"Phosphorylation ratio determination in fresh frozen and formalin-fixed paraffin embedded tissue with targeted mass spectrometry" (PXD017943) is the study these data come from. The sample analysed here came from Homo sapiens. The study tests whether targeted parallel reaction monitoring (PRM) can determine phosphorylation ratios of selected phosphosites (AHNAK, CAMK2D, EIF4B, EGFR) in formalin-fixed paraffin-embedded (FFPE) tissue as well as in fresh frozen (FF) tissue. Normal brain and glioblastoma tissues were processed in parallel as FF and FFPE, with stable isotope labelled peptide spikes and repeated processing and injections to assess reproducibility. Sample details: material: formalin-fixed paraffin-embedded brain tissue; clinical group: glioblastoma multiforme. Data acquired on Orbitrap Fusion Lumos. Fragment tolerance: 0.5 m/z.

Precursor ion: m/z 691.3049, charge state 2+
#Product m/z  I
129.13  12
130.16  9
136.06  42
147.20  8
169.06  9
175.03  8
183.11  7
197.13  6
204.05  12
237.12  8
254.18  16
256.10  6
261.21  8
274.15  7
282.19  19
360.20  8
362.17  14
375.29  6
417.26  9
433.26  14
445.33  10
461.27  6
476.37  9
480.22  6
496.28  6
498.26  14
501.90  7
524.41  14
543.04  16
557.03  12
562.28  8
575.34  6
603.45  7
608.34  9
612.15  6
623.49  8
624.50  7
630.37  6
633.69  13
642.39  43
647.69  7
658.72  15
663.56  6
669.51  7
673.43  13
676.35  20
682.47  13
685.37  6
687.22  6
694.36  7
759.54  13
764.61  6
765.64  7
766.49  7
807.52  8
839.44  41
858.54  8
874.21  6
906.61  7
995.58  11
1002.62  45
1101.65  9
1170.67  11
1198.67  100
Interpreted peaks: 147.20 = y1, 204.05 = y2, 261.21 = y3, 433.26 = y5, 562.28 = y6, 676.35 = y7, 839.44 = y8, 1002.62 = y9, 501.90 = y9^2+, 1101.65 = y10, 129.13 = y1-H2O, 1170.67 = y11-H3PO4, 183.11 = b2-H3PO4, 282.19 = b3-H3PO4, 445.33 = b4-H3PO4, 608.34 = b5-H3PO4, 362.17 = y4 or b3-H2O, 642.39 = prec-H3PO4^2+, 682.47 = prec-H2O^2+, 136.06 = Imm-Y
Putative peptide: IS[+79.9663]VYYNEATGGK
Match confidence: high, 99%
Next best: none found
Calculated mass: 1380.5963 Da; Precursor error: -0.7 ppm; Explained intensity: 43%; Source protein: Tubulin beta chain (TUBB, P07437); Protein positions: 47-58; Organism: Homo sapiens; Measured neutral mass: 1380.595 Da